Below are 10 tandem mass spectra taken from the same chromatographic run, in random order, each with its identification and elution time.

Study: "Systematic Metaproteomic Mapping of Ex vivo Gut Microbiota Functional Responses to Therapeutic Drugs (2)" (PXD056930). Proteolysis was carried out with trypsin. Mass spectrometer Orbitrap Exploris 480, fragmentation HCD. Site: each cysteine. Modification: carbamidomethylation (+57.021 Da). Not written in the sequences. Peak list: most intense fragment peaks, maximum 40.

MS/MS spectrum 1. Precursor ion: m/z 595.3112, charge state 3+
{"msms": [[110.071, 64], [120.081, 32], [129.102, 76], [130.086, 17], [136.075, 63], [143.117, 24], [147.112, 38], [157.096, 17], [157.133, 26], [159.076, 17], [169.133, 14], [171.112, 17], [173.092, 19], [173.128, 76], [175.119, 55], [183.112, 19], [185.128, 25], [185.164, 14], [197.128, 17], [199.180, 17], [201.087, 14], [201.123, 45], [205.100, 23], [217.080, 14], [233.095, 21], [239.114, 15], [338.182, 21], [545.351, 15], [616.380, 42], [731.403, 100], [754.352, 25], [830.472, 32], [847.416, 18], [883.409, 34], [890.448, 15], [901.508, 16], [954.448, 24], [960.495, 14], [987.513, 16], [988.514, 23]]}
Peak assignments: 175.119 = y1; 616.380 = y5; 731.403 = y6; 830.472 = y7; 901.508 = y8; 201.123 = b2; 338.182 = b3; 883.409 = b8; 954.448 = b9; 183.112 = b2-H2O; 173.128 = a2; 143.117 = int. AV-CO; 171.112 = int. AV; 173.092 = int. EA-CO; 201.087 = int. EA; 217.080 = int. TD; 239.114 = int. HT; 110.071 = H immonium
Putative peptide: TVHTVTDEAVDAELKR
Assignment confidence: 0.99
Also possible: none close
Recorded at 23.9 min

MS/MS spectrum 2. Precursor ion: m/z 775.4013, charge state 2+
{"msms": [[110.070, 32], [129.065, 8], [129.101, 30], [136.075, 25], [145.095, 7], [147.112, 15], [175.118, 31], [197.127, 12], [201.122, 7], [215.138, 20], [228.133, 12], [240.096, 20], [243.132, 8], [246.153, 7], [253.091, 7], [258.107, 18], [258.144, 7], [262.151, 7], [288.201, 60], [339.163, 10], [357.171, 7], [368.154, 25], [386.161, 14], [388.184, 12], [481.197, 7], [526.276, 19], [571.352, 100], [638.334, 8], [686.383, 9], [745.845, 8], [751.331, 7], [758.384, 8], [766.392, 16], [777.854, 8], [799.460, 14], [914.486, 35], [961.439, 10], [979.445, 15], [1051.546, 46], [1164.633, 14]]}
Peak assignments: 175.118 = y1; 262.151 = y2; 571.352 = y5; 686.383 = y6; 799.460 = y7; 914.486 = y8; 1051.546 = y9; 526.276 = y9++; 1164.633 = y10; 258.107 = b2; 386.161 = b3; 751.331 = b6; 979.445 = b8; 638.334 = y11-NH3++; 240.096 = b2-H2O; 368.154 = b3-H2O; 961.439 = b8-H2O; 766.392 = precursor-H2O++; 197.127 = int. PV; 201.122 = int. LS; 253.091 = int. HD; 110.070 = H immonium
Putative peptide: EQQLHDLDPVLSR
Assignment confidence: 0.99
Also possible: none close
Recorded at 28.9 min

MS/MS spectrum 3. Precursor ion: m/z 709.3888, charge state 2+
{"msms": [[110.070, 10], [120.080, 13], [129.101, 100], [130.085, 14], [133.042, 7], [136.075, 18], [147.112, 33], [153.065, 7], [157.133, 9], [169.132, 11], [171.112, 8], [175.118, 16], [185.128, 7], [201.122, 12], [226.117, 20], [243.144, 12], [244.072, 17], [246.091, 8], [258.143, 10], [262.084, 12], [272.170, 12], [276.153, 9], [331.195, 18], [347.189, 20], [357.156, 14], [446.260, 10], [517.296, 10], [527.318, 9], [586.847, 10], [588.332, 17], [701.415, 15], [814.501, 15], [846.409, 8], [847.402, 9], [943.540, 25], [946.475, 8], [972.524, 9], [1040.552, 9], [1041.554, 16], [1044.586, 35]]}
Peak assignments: 147.112 = y1; 276.153 = y2; 347.189 = y3; 446.260 = y4; 517.296 = y5; 588.332 = y6; 701.415 = y7; 814.501 = y8; 943.540 = y9; 1044.586 = y10; 586.847 = y11++; 246.091 = b2; 972.524 = b9; 129.101 = y1-H2O; 130.085 = y1-NH3; 258.143 = y2-H2O; 357.156 = b3-NH3; 157.133 = int. IA-CO; 171.112 = int. AV; 185.128 = int. IA; 243.144 = int. NK
Putative peptide: MNKTELIAAVAEK
Assignment confidence: 0.99
Also possible: none close
Recorded at 29.3 min

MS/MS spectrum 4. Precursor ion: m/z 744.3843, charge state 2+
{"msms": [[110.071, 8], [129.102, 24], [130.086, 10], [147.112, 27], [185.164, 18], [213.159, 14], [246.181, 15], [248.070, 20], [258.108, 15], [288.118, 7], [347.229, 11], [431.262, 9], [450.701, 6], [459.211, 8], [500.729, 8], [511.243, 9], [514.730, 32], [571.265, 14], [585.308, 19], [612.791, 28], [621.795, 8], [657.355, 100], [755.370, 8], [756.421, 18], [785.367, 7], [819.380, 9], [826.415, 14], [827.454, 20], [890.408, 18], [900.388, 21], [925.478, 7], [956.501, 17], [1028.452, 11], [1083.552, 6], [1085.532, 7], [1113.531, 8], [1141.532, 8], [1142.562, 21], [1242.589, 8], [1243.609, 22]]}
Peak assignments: 147.112 = y1; 246.181 = y2; 347.229 = y3; 785.367 = b6; 900.388 = b7; 450.701 = b7++; 1028.452 = b8; 514.730 = b8++; 1141.532 = b9; 1242.589 = b10; 621.795 = b10++; 129.102 = y1-H2O; 130.086 = y1-NH3; 612.791 = b10-H2O++; 110.071 = H immonium
Putative peptide: AREHYQDQLTVK
Assignment confidence: 0.99
Also possible: none close
Recorded at 15.5 min

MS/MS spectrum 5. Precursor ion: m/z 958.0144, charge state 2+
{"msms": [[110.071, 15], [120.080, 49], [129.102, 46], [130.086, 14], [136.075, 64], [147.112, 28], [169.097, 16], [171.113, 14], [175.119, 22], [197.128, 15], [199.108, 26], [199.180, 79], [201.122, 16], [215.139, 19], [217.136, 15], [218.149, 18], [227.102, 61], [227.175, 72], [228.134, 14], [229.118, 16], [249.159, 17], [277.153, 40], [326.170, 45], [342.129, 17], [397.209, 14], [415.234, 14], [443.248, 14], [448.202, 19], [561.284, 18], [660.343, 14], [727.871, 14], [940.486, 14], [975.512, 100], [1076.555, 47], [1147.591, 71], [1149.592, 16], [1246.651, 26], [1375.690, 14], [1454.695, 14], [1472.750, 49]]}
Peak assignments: 147.112 = y1; 218.149 = y2; 448.202 = y4; 561.284 = y5; 975.512 = y9; 1076.555 = y10; 1147.591 = y11; 1246.651 = y12; 1375.690 = y13; 1472.750 = y14; 227.175 = b2; 443.248 = b4; 940.486 = b9; 129.102 = y1-H2O; 130.086 = y1-NH3; 201.122 = y2-NH3; 727.871 = y14-H2O++; 199.180 = a2; 169.097 = int. PA; 171.113 = int. VA; 197.128 = int. LT-H2O; 199.108 = int. TP; 215.139 = int. LT; 227.102 = int. PE; 229.118 = int. EV; 326.170 = int. PEV; 342.129 = int. DPE; 397.209 = int. PEVA; 415.234 = int. PAFV; 120.080 = F immonium
Putative peptide: LLTDPEVATPAFVIDDAK
Assignment confidence: 0.90
Also possible: none close
Recorded at 44.5 min

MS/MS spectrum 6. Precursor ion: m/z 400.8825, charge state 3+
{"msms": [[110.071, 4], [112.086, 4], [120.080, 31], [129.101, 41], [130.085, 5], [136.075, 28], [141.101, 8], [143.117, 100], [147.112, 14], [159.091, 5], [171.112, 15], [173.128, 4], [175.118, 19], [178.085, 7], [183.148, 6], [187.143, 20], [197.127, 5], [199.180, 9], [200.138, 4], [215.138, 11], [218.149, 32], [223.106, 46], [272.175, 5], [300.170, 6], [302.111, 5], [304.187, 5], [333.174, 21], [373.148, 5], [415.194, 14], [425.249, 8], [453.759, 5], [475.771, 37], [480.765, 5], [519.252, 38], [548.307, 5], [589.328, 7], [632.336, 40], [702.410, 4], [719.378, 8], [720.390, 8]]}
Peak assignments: 175.118 = y1; 304.187 = y4++; 425.249 = y6++; 475.771 = y7++; 719.378 = y5-NH3; 548.307 = y8-H2O++; 223.106 = a2; 112.086 = R-NH3 immonium; 136.075 = Y immonium
Putative peptide: SYTLELYRR
Assignment confidence: 0.98
Also possible: none close
Recorded at 28.1 min

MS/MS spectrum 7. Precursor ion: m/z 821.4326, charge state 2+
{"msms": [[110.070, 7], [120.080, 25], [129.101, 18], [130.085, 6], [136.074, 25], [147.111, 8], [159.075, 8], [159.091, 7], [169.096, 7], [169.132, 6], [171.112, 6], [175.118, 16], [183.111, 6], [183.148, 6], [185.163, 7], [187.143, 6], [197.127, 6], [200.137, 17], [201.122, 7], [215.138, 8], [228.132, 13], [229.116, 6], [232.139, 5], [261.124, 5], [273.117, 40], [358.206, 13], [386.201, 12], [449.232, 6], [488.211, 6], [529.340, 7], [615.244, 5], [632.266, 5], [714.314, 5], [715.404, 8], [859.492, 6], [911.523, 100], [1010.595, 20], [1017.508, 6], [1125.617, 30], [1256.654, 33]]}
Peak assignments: 175.118 = y1; 232.139 = y2; 529.340 = y5; 715.404 = y7; 911.523 = y9; 1010.595 = y10; 1125.617 = y11; 1256.654 = y12; 159.075 = b2; 273.117 = b3; 386.201 = b4; 632.266 = b6; 615.244 = b6-NH3; 358.206 = a4; 169.132 = int. VP-CO; 171.112 = int. LG; 197.127 = int. VP; 200.137 = int. NI-CO; 228.132 = int. NI
Putative peptide: TGNIMDVPVGEALLGR
Assignment confidence: 0.99
Also possible: none close
Recorded at 47.4 min

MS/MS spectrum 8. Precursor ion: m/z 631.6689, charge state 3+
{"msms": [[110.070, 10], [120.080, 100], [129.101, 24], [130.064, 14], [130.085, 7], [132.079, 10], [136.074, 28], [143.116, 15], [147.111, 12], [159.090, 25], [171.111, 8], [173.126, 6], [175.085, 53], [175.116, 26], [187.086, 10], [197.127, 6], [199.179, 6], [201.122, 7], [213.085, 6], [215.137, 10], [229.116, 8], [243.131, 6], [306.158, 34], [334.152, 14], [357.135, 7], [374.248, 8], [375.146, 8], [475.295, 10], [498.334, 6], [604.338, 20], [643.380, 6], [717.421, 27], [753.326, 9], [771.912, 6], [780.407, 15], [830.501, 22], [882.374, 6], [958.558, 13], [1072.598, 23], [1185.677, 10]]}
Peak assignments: 175.116 = y1; 374.248 = y3; 475.295 = y4; 604.338 = y5; 717.421 = y6; 830.501 = y7; 958.558 = y8; 1072.598 = y9; 1185.677 = y10; 780.407 = y14++; 334.152 = b2; 771.912 = y14-NH3++; 306.158 = a2; 215.137 = int. EL-CO; 243.131 = int. EL; 375.146 = int. SGTE; 120.080 = F immonium; 159.090 = W immonium
Putative peptide: FWSGTELNQLLETAKR
Assignment confidence: 0.99
Also possible: none close
Recorded at 48.6 min

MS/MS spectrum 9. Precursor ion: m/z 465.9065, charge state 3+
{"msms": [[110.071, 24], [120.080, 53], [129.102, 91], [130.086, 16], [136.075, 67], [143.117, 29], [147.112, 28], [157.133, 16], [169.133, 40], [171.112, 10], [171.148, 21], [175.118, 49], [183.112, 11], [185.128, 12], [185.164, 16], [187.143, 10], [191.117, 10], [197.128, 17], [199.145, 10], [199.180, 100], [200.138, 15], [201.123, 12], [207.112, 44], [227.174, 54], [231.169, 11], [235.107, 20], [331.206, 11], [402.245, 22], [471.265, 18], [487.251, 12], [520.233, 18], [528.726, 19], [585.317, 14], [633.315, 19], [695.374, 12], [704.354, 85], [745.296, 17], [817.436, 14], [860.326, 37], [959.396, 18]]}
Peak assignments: 175.118 = y1; 745.296 = y6; 860.326 = y7; 959.396 = y8; 528.726 = y9++; 227.174 = b2; 199.180 = a2; 110.071 = H immonium
Putative peptide: ILLPVDGSEHCR
Assignment confidence: 0.99
Also possible: none close
Recorded at 25.2 min

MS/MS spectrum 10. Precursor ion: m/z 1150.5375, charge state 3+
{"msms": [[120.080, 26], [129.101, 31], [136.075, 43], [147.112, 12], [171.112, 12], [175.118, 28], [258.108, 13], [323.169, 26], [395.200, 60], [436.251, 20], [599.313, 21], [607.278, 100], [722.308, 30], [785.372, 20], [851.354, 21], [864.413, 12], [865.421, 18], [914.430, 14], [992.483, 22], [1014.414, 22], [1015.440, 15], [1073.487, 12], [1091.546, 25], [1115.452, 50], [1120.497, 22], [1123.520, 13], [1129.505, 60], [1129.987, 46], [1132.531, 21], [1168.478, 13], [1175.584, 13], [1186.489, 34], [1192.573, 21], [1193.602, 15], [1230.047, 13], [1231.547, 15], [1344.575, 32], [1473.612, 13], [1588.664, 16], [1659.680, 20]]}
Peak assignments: 175.118 = y1; 395.200 = y3; 607.278 = y5; 722.308 = y6; 851.354 = y7; 1014.414 = y8; 1115.452 = y9; 1186.489 = y10; 1344.575 = y12; 1473.612 = y13; 1588.664 = y14; 1659.680 = y15; 1129.505 = y20++; 864.413 = b8; 992.483 = b9; 1091.546 = b10; 1168.478 = y10-H2O; 1120.497 = y20-H2O++; 1175.584 = b11-NH3; 258.108 = int. EAG; 323.169 = int. PPQ; 436.251 = int. PPQL; 599.313 = int. PPQLY; 120.080 = F immonium; 136.075 = Y immonium
Putative peptide: ALFEAGFQQVTPPQLYADEGTATYEDPDGYR
Assignment confidence: 0.99
Also possible: none close
Recorded at 49.3 min